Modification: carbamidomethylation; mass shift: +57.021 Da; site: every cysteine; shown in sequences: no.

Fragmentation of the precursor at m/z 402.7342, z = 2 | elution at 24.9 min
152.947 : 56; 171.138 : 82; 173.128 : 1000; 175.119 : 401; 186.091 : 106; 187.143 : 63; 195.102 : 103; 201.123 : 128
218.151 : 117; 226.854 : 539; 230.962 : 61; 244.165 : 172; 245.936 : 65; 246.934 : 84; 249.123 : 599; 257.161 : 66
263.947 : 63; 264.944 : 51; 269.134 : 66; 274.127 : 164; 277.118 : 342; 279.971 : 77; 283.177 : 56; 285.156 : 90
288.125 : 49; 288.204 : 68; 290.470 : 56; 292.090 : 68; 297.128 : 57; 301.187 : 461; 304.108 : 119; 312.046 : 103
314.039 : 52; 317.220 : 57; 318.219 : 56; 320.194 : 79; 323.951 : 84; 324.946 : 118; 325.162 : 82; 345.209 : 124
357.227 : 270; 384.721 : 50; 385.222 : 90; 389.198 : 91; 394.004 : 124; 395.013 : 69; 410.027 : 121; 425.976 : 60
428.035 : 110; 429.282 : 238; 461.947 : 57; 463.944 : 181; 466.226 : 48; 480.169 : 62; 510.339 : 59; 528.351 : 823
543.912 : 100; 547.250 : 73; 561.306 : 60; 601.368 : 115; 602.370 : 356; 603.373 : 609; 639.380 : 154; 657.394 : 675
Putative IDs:
1. FEVKGPK, 99%
Modifications: none
Precursor error: -0.4 ppm
Explained intensity: 34%
Bond coverage: 5 of 6
Protein: Large ribosomal subunit protein bL27 (rpmA, P0A7M0)
Location: 69-75
Species: Escherichia coli
Measured neutral mass: 803.454 Da
Order not fixed by the main ion series: P6-K7
Peak assignments:
m/z 244.17: y2
m/z 249.12: a2
m/z 277.12: b2
m/z 283.18: y3-H2O
m/z 301.19: y3
m/z 320.19: y6-H2O^2
m/z 429.28: y4
m/z 528.35: y5
m/z 561.31: b5
m/z 639.38: y6-H2O
m/z 657.39: y6

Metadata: The sample was sourced from Escherichia coli. Experimental condition: material: cells. The proteins had been digested by trypsin. The method of fragmentation was HCD.